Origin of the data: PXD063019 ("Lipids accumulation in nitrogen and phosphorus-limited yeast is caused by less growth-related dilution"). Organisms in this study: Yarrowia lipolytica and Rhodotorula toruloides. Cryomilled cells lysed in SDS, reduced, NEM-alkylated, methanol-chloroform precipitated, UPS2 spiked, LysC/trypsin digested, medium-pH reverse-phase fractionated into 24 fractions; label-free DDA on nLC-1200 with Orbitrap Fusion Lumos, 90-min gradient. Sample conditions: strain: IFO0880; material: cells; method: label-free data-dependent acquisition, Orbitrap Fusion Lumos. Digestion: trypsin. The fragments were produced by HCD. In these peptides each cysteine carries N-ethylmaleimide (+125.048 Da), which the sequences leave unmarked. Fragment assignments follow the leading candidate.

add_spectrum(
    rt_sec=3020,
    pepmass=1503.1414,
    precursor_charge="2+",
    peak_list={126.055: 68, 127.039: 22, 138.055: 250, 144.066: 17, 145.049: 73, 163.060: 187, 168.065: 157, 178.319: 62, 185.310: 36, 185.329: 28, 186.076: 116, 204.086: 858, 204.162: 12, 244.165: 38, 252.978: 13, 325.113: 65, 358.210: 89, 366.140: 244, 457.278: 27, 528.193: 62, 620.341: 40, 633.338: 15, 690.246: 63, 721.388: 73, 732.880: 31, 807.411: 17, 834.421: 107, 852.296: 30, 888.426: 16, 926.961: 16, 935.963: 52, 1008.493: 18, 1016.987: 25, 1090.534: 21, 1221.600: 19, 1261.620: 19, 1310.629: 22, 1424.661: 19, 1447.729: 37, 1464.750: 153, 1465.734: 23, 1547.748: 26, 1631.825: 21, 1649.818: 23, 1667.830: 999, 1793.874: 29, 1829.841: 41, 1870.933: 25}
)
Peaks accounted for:
244.165 y2+
358.210 y3+
457.278 y4+
620.341 y5+
721.388 y6+
1008.493 b9+
1221.600 b11+
1090.534 b10-NH3+
138.055 HexNAc fragment oxonium
144.066 HexNAc fragment oxonium
168.065 HexNAc-2H2O oxonium
186.076 HexNAc-H2O oxonium
204.086 HexNAc oxonium
366.140 HexHexNAc oxonium
528.193 Hex2HexNAc oxonium
732.880 Y0++
834.421 Y1++
935.963 Y2++
1016.987 Y3++
1464.750 Y0+
1667.830 Y1+
Putative peptide: ASMLNN[Glycan:HexNAc2Hex7]ITYVNPK
P(correct): 0.90
Chemical formula: C122H201N19O65S; Calculated monoisotopic mass: 3004.2728 Da; Explained intensity: 77%; Backbone bonds with an ion: 5 of 12